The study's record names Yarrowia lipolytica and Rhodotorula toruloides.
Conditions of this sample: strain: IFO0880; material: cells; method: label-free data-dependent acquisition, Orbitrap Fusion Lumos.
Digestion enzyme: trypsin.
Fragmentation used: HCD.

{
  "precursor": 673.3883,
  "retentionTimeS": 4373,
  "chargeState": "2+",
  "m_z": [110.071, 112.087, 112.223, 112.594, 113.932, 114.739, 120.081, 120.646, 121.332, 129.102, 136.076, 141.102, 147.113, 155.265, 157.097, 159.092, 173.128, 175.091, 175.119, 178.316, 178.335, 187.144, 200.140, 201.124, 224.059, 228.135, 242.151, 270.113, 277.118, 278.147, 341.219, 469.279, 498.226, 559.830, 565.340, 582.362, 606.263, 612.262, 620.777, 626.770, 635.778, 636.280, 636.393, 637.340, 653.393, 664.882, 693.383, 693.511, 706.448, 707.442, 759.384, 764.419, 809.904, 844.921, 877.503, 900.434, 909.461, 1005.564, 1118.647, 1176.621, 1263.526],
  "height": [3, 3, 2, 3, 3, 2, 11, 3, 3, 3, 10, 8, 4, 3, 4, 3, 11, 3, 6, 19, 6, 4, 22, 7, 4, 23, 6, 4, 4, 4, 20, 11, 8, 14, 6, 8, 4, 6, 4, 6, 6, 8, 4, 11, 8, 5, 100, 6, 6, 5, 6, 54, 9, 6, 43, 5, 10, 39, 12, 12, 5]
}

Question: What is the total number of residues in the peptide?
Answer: Residue count: 13.

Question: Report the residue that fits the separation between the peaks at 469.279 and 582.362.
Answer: A difference of 113.083 is observed; it matches leucine or isoleucine (L/I), residue mass 113.084.

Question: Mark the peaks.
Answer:
y1	175.119
y7	693.383
y8	764.419
y9	877.503
y10	1005.564
y11	1118.647
y11²⁺	559.830
b2	228.135
b3	341.219
b4	469.279
b5	582.362
b6	653.393
b5-NH3	565.340
a2	200.140
p-NH3²⁺	664.882
internal-LQ	242.151
H immonium	110.071
R-NH3 immonium	112.087

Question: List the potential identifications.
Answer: NLLQLAPGGHLGR
Posterior probability: 99%
Other possibilities: none close